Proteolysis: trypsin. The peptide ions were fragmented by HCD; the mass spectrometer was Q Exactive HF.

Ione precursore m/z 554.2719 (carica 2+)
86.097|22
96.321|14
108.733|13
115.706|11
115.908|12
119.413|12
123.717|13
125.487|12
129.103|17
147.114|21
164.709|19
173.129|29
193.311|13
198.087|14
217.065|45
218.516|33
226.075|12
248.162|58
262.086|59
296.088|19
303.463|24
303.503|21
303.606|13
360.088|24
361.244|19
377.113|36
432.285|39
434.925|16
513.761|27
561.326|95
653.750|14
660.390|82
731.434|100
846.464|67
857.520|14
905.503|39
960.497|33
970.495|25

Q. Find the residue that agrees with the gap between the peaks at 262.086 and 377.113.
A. A gap of 115.027 fits aspartate (D), residue mass 115.027.

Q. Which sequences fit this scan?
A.
#1 M[Oxidation]NDAVEALTK (confident)

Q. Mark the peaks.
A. y1 147.11, y2 248.16, y3 361.24, y4 432.29, y5 561.33, y6 660.39, y7 731.43, y8 846.46, y9 960.50, b2 262.09, b3 377.11, y1-H2O 129.10, b2-CH4SO 198.09, b3-NH3 360.09, L/I immonium 86.10

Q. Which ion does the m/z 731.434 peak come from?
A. At m/z 731.434 the ion is y7, which denotes the last 7 residues (AVEALTK), charge 1+.

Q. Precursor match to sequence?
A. m/z calculated: 554.2712. Resulting error: +1.3 ppm.